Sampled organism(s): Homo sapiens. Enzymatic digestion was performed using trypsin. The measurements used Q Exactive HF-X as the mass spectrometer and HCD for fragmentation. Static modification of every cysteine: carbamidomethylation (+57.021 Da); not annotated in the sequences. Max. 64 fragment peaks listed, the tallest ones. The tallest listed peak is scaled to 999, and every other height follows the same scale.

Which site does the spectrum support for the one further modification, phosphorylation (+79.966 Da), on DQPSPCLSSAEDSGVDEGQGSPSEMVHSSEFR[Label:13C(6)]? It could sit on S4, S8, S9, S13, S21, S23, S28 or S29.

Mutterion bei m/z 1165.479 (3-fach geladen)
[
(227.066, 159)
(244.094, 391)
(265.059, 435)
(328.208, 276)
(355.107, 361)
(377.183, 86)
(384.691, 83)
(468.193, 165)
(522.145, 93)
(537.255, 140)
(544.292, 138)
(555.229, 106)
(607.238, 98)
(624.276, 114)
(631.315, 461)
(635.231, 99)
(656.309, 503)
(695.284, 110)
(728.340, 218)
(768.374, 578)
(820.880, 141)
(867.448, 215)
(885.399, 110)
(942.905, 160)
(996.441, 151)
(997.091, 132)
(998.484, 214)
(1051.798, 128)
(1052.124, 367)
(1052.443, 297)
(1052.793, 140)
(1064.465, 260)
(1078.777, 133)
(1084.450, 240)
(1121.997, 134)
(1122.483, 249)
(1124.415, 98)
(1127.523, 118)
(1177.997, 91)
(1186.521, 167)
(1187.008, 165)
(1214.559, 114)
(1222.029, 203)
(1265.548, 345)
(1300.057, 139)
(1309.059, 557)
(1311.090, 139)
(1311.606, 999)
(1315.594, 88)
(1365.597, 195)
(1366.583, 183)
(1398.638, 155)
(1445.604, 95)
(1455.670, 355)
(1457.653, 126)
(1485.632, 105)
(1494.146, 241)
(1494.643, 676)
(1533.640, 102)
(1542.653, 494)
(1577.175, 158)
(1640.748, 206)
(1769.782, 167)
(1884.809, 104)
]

The site turns out to be S4: DQPS[Phospho]PCLSSAEDSGVDEGQGSPSEMVHSSEFR[Label:13C(6)]. Localization to S4 is in line with y25++ at 1309.059, y26++ at 1365.597 and y28++ at 1494.146; localization to S8 is not. Looking at y24++ at 1265.548, y25++ at 1309.059 and y28++ at 1494.146, the match is with S4, not with S9. Localization to S4 is in line with y20++ at 1064.465, y24++ at 1265.548 and y25++ at 1309.059; localization to S13 is not.

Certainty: almost certain
Marked peaks: 227.066 = b2-NH3; 244.094 = b2; 265.059 = int. PS[Phospho]; 328.208 = y2; 384.691 = y6++; 522.145 = int. PS[Phospho]PC; 544.292 = y4; 631.315 = y5; 635.231 = int. PS[Phospho]PCL; 656.309 = y11++; 728.340 = y13++; 768.374 = y6; 820.880 = y15++; 867.448 = y7; 885.399 = y16++; 942.905 = y17++; 998.484 = y8; 1064.465 = y20++; 1084.450 = y30+++; 1121.997 = y21++; 1127.523 = y9; 1177.997 = y22-NH3++; 1186.521 = y22++; 1214.559 = y10; 1222.029 = y23++; 1265.548 = y24++; 1300.057 = y25-H2O++; 1309.059 = y25++; 1311.606 = y11; 1365.597 = y26++; 1398.638 = y12; 1445.604 = y27++; 1455.670 = y13; 1485.632 = y28-NH3++; 1494.146 = y28++; 1494.643 = y28++ iso1; 1577.175 = y30-H3PO4++; 1640.748 = y15; 1769.782 = y16; 1884.809 = y17